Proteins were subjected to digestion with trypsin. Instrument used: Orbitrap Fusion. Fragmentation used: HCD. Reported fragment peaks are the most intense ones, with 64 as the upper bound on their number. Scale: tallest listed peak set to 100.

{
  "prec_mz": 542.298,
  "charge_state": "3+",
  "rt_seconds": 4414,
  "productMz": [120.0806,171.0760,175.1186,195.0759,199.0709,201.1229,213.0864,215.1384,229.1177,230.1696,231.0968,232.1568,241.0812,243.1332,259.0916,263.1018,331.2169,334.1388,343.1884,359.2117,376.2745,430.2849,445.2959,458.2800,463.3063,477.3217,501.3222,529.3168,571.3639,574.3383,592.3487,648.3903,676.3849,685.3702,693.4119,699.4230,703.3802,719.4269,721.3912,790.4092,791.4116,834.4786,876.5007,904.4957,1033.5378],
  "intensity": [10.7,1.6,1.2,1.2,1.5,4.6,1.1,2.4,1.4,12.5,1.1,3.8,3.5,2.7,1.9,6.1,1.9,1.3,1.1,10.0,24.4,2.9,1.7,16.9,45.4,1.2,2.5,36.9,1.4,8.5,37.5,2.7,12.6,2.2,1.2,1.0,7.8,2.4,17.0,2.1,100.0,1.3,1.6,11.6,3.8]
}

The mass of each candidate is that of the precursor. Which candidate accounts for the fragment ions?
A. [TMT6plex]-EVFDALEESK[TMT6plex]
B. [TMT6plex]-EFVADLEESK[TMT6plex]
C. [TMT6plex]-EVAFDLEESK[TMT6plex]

C.

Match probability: 0.99
Fragment matches:
immonium F 120.0806
internal DL-CO 201.1229
internal LE-CO 215.1384
internal DL 229.1177
intact tag 230.1696
internal EE-CO 231.0968
y2(2+) 232.1568
internal EE-H2O 241.0812
internal LE 243.1332
internal EE 259.0916
internal FD 263.1018
a1 331.2169
internal AFD 334.1388
b1 359.2117
y1 376.2745
a2 430.2849
y2-H2O 445.2959
b2 458.2800
y2 463.3063
a3 501.3222
b3 529.3168
y3-H2O 574.3383
y3 592.3487
a4 648.3903
b4 676.3849
y4-H2O 703.3802
y4 721.3912
b5 791.4116
y5 834.4786
a6 876.5007
b6 904.4957
b7 1033.5378